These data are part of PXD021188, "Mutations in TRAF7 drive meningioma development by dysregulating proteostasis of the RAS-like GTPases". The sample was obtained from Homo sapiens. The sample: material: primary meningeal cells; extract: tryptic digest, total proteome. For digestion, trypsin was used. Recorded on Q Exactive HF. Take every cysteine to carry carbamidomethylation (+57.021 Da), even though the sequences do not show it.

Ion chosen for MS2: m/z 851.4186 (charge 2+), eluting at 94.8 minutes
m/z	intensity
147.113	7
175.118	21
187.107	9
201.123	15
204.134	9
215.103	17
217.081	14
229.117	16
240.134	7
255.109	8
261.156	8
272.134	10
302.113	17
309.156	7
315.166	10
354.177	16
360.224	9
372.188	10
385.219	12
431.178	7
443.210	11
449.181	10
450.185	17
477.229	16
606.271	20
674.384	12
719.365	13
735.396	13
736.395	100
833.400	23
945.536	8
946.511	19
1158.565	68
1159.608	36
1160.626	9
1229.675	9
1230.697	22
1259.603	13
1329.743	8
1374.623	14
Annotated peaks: y1 147.11, y2 204.13, y5 477.23, y6 606.27, y7 719.37, y8 833.40, y11 1158.57, y12 1259.60, y13 1374.62, b2 215.10, b4 443.21, y3-H2O 315.17, a2 187.11
Suggested sequence: VDIDTPDINIEGSEGK
ID confidence: good, 90%
Modifications: none; Chemical formula: C71H116N18O30; Calculated monoisotopic mass: 1700.8105 Da; Precursor error: +7.1 ppm; Backbone bonds with an ion: 10 of 15; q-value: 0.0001; Protein match: Neuroblast differentiation-associated protein AHNAK (AHNAK, Q09666); Residues: 3712-3727; Protein's organism: Homo sapiens; Observed mass: 1700.823 Da